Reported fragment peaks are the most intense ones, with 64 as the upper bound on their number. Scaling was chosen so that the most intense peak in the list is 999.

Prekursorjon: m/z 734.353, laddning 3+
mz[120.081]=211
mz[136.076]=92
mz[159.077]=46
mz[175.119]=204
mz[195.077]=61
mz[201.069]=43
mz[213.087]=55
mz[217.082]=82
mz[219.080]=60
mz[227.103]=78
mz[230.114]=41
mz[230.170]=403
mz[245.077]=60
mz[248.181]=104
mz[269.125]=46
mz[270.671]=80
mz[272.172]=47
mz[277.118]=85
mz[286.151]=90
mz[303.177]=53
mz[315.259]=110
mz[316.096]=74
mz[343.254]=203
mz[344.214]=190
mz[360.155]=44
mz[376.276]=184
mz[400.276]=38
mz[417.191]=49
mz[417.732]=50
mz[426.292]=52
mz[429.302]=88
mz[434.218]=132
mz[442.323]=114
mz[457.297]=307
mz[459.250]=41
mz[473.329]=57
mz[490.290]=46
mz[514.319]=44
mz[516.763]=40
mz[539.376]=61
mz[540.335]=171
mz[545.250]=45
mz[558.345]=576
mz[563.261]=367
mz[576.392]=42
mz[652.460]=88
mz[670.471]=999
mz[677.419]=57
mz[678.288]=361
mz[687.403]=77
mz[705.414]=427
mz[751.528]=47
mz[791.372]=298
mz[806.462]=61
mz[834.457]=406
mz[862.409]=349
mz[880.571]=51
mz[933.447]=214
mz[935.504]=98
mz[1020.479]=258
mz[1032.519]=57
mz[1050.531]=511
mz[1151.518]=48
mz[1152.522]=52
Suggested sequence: (+229.16)-NITFETDMSAALDEMQR (confidence 99%)
PTMs: a TMT 6/10/11-plex tag on the N-terminus
Molecular formula: C89[13C]4H150N23[15N]O33S2
Monoisotopic mass: 2200.0343 Da
Bonds covered: 16 of 16
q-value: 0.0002
Measured neutral mass: 2200.037 Da
Order not fixed by the main ion series: none
Fragment annotation:
* 558.35 = b3
* 1050.53 = b7
* 705.41 = b4
* 834.46 = b5
* 230.17 = tag ion
* 563.26 = y4
* 678.29 = y5
* 862.41 = y7
* 457.30 = b2
* 791.37 = y6
* 1020.48 = y9
* 933.45 = y8
* 120.08 = imm. F
* 175.12 = y1
* 344.21 = b1
* 540.34 = b3-H2O
* 434.22 = y3
* 935.50 = b6
* 286.15 = y2-NH3
* 429.30 = a2
* 277.12 = internal FE
* 217.08 = internal TD
* 687.40 = b4-H2O
* 806.46 = a5
* 245.08 = internal DE
* 219.08 = internal MS
* 677.42 = a4
* 1032.52 = b7-H2O
* 303.18 = y2
* 1152.52 = y10 isotope
* 417.19 = y3-NH3
* 1151.52 = y10
* 159.08 = internal SA
* 545.25 = y4-H2O
* 201.07 = internal MS-H2O
* 230.11 = internal SAA

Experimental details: Origin (species): Drosophila melanogaster. Recorded for this sample: run type: fraction series; strain: w1118; material: thorax (skeletal muscle), male; mixed conditions: age 1 week and 8 weeks; fraction: 15. Proteins were proteolysed with trypsin. MS instrument: Orbitrap Fusion | fragmentation: HCD.